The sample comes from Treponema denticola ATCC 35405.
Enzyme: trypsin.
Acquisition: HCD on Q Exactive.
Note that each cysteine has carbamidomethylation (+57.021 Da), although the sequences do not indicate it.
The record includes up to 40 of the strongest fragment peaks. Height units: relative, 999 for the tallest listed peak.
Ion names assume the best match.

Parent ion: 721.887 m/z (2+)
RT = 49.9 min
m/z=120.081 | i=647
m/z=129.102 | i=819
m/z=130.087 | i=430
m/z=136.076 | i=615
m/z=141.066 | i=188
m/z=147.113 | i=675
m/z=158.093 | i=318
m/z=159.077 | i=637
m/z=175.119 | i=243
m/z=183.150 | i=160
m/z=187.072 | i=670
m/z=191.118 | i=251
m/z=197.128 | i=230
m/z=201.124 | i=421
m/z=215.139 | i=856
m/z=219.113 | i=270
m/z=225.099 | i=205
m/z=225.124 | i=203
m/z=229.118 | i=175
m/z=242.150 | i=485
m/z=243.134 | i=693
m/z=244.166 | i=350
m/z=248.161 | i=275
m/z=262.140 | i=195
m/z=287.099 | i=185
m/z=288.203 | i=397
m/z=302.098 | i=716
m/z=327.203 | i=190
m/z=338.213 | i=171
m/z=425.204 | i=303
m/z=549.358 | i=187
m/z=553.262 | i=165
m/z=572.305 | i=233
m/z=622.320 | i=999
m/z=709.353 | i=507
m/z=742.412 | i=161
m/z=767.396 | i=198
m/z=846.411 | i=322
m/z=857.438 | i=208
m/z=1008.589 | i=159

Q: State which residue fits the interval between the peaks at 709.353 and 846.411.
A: The difference is 137.058, which corresponds to histidine (H), residue mass 137.059.

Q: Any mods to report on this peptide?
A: No.

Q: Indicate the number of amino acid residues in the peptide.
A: The peptide has 13 residues.

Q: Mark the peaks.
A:
y1 147.113
y2 248.161
y6 622.320
y7 709.353
y8 846.411
b2 243.134
y1-H2O 129.102
y1-NH3 130.087
b2-H2O 225.124
a2 215.139
imm Y 136.076

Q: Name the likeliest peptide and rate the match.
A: ELLQIHSPGGYTK - firm

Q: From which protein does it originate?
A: Uncharacterized protein (TDE_0017, Q73RR8), residues 12 to 24.

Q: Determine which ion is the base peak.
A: The peak at m/z 622.320 is assigned to y6, which represents the last 6 residues (PGGYTK), charge 1+.

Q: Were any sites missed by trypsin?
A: It has none.